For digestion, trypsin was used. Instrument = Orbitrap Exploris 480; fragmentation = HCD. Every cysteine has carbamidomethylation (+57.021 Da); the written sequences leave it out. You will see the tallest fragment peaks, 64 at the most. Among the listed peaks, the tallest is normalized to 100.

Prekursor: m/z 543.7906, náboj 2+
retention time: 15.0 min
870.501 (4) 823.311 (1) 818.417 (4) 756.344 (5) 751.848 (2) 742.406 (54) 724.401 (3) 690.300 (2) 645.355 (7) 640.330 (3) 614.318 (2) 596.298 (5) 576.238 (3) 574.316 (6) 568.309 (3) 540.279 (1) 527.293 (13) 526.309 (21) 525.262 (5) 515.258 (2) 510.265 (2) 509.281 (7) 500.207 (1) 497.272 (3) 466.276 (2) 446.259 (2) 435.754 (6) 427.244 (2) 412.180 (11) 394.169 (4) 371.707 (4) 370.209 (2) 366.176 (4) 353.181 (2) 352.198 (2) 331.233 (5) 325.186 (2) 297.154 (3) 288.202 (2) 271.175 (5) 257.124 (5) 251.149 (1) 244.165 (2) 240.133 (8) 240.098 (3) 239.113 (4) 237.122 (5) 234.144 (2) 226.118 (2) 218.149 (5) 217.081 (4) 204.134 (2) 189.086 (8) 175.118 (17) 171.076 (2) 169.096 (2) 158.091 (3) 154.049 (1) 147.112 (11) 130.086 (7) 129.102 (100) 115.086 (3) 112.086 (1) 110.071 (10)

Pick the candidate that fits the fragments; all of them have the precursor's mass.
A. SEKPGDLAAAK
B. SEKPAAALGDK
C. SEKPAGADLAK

C
How many b and y ions does each candidate match? 8 for A, 8 for B and 12 for C.

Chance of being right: 99%
What each peak is:
- 129.10: y1-H2O
- 742.41: y8
- 147.11: y1
- 412.18: internal-PAGAD
- 189.09: a2
- 130.09: y1-NH3
- 645.36: y7
- 435.75: y9²⁺
- 574.32: y6
- 331.23: y3
- 218.15: y2
- 525.26: internal-PAGADL
- 756.34: b8
- 371.71: y8²⁺
- 217.08: b2
- 870.50: y9
- 724.40: y8-H2O
- 297.15: internal-PAGA
- 427.24: y9-NH3²⁺
- 226.12: internal-PAG
- 446.26: y4